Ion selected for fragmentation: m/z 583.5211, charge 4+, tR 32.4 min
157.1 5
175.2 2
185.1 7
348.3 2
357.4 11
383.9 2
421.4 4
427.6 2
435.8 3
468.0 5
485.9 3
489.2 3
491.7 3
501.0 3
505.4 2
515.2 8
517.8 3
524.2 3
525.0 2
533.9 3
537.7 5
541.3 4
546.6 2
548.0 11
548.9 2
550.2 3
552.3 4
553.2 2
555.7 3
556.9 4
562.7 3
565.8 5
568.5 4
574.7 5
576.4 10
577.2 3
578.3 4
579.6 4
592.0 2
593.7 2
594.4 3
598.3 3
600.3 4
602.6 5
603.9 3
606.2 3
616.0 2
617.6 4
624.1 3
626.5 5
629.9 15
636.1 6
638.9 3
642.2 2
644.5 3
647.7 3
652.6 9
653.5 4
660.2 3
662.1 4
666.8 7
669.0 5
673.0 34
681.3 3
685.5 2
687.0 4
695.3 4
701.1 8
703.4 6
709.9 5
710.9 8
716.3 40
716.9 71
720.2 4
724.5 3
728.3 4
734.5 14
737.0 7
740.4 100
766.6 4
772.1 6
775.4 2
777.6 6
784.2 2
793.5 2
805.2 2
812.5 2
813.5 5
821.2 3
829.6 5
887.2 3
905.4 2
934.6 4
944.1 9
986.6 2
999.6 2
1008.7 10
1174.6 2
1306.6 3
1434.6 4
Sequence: IAMENDDGRTEEEKHSSVQR (confidence 0.99)
PTMs: none; Mass error: -0.2 ppm; Cleavages seen: 8 of 19; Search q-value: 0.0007; Observed mass: 2330.055 Da; Order not fixed by the main ion series: N5-K14, S17-Q19
Annotated peaks:
- 175.2: y1
- 185.1: b2
- 357.4: y6²⁺
- 489.2: y4
- 576.4: y5
- 629.9: y16³⁺
- 673.0: y17³⁺ or b12-NH3²⁺
- 716.3: y18³⁺
- 734.5: y12-H2O²⁺ or y19-NH3³⁺
- 740.4: y19³⁺
- 944.1: y16²⁺
- 1008.7: y17²⁺

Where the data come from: Organism(s): Pogona vitticeps. Protease: trypsin. Source instrument: Orbitrap Fusion Lumos. The fragment scans are low resolution (about ±0.5 m/z).